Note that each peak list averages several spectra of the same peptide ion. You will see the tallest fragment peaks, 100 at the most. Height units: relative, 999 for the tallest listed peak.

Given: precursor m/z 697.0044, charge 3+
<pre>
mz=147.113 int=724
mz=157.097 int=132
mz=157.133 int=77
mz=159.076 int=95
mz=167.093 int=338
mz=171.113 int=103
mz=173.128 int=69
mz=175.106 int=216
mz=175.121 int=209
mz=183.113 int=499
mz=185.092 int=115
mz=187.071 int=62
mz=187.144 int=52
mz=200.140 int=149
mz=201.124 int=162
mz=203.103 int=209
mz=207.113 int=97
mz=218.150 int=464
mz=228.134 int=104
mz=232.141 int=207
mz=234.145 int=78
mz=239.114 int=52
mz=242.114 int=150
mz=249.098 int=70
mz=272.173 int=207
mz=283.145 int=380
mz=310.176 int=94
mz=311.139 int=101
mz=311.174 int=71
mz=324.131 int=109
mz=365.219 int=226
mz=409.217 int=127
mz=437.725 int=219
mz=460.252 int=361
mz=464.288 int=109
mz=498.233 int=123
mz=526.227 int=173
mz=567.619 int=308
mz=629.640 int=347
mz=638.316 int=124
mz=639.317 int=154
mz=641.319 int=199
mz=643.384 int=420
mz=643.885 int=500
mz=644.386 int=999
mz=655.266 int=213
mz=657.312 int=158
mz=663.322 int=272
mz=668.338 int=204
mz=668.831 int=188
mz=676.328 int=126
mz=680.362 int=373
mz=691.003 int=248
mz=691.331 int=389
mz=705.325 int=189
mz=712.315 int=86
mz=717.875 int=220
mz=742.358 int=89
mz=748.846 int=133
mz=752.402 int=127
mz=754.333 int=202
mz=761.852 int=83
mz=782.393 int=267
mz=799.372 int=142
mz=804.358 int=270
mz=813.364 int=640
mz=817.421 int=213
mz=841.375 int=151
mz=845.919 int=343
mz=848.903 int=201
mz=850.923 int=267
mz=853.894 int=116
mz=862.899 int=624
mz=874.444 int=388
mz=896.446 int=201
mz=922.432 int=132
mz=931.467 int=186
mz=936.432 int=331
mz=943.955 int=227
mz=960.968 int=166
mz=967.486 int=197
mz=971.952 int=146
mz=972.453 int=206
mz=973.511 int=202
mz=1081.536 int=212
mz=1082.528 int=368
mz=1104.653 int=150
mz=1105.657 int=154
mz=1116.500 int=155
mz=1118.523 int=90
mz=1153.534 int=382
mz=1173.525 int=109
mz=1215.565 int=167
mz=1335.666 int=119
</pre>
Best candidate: TTGEHEVSFQVH[+57.0215]SEVFAK
Estimated confidence: almost certain
Elemental formula: C92H137N25O31; Calculated mass: 2087.9912 Da; Backbone bonds with an ion: 15 of 17; Protein: Large ribosomal subunit protein bL9 (rplI, P0A7R1); Residues: 124-141
Marked peaks: y(1) at 147.113 | TG internal at 159.076 | a(2) at 175.106 | y(3)^2+ at 183.113 | b(2)-18 at 185.092 | GE internal at 187.071 | y(2)-18 at 200.140 | y(2)-17 at 201.124 | b(2) at 203.103 | y(2) at 218.150 | QV internal at 228.134 | b(3)-18 at 242.114 | GEH internal at 324.131 | y(3) at 365.219 | y(7)^2+ at 437.725 | y(4) at 464.288 | a(5) at 498.233 | b(5) at 526.227 | y(16)^3+ at 629.640 | b(6) at 655.266 | y(17)^3+ at 663.322 | y(11)^2+ at 668.338 | y(11)^2+ 13C at 668.831 | y(6) at 680.362 | precursor-18^3+ at 691.003 | precursor-17^3+ at 691.331 | b(12)^2+ at 705.325 | y(12)^2+ at 717.875 | b(13)^2+ at 748.846 | b(7) at 754.333 | y(13)^2+ at 782.393 | b(14)-18^2+ at 804.358 | b(14)^2+ at 813.364 | b(8) at 841.375 | y(14)^2+ at 850.923 | b(15)-18^2+ at 853.894 | b(15)^2+ at 862.899 | y(7) at 874.444 | b(16)^2+ at 936.432 | y(16)^2+ at 943.955 | b(17)^2+ at 971.952 | b(17)^2+ 13C at 972.453 | y(8) at 973.511 | b(10) at 1116.500 | b(11) at 1215.565 | y(11) at 1335.666

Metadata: The sample was obtained from Escherichia coli. The fragmentation method was HCD.